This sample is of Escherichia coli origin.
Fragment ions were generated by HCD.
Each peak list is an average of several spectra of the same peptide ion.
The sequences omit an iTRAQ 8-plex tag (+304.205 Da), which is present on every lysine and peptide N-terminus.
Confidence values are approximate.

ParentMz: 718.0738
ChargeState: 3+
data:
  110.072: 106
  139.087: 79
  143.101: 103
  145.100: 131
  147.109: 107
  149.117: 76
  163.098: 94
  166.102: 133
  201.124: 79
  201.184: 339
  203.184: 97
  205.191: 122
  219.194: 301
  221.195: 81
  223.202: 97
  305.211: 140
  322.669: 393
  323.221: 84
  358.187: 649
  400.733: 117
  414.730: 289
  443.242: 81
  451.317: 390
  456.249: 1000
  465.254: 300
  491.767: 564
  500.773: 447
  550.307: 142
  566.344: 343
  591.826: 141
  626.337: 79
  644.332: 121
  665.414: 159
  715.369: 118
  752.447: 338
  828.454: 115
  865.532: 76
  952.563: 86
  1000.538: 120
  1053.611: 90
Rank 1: SHDALTAVTSLSVDK (prob. 0.99)
Modifications: only the fixed ones | Chemical formula: C79[13C]14H158N24[15N]2O31 | Theoretical neutral mass: 2151.1997 Da | Share of listed intensity explained: 75% | Source protein: Large ribosomal subunit protein bL32 (rpmF, P0A7N4) | Protein positions: 18-32 | Protein's organism: Escherichia coli | Order taken from the database: S1-D3
Peak assignments: 110.07 immonium H | 201.12 VT internal | 305.21 intact tag | 322.67 b3++ | 358.19 b4++ | 414.73 b5++ | 451.32 y1 | 456.25 b6-H2O++ | 465.25 b6++ | 491.77 b7-H2O++ | 500.77 b7++ | 550.31 b8++ | 566.34 y2 | 591.83 b9-H2O++ | 644.33 b3 | 665.41 y3 | 715.37 b4 | 752.45 y4 | 828.45 b5 | 865.53 y5 | 952.56 y6 | 1000.54 b7 | 1053.61 y7